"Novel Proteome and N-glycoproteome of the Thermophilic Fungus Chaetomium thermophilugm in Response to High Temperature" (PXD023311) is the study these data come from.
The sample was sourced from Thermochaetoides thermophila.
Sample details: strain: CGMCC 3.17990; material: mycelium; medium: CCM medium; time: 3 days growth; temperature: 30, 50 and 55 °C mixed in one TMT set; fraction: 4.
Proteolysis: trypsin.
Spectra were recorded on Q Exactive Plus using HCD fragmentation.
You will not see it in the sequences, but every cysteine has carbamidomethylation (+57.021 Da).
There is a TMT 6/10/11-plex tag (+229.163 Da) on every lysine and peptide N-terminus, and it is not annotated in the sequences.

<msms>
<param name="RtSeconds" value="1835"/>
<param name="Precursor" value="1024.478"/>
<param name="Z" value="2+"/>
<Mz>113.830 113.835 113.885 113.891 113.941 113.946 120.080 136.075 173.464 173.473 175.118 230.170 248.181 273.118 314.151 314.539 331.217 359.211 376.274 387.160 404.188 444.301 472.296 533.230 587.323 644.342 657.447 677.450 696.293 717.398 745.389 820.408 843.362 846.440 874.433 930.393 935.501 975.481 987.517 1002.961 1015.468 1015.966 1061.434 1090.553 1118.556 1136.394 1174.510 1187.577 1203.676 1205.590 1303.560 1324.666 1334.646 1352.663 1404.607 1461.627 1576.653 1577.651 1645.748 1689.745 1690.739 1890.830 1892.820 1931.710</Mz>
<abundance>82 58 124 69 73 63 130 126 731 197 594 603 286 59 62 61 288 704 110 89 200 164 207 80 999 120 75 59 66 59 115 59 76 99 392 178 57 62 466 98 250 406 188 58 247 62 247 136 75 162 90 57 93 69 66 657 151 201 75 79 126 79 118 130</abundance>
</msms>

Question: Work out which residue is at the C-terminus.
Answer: Arginine [R].

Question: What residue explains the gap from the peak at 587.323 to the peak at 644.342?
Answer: The residue matching the gap of 57.019 is glycine (G), residue mass 57.021.

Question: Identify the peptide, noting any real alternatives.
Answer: EIN[Deamidated]GTELMSFYENDR (prob. 0.99)

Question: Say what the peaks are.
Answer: 120.08 (imm F), 136.08 (imm Y), 175.12 (y1), 230.17 (tag ion), 273.12 (y2-NH3), 331.22 (a1), 359.21 (b1), 387.16 (y3-NH3), 404.19 (y3), 444.30 (a2), 472.30 (b2), 533.23 (y4), 587.32 (b3), 644.34 (b4), 696.29 (y5), 717.40 (a5), 745.39 (b5), 843.36 (y6), 846.44 (a6), 874.43 (b6), 930.39 (y7), 987.52 (b7), 1015.47 (precursor-H2O²⁺), 1015.97 (precursor-NH3²⁺), 1061.43 (y8), 1118.56 (b8), 1174.51 (y9), 1187.58 (b9-H2O), 1205.59 (b9), 1303.56 (y10), 1324.67 (a10), 1334.65 (b10-H2O), 1352.66 (b10), 1404.61 (y11), 1461.63 (y12), 1576.65 (y13), 1577.65 (y13 13C), 1689.75 (y14), 1690.74 (y14 13C)

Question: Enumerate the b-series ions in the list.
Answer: b1, b2, b3, b4, b5, b6, b7, b8, b9 and b10.

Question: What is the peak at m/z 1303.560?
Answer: It is y10 at m/z 1303.560: the last 10 residues (ELMSFYENDR), charge 1+.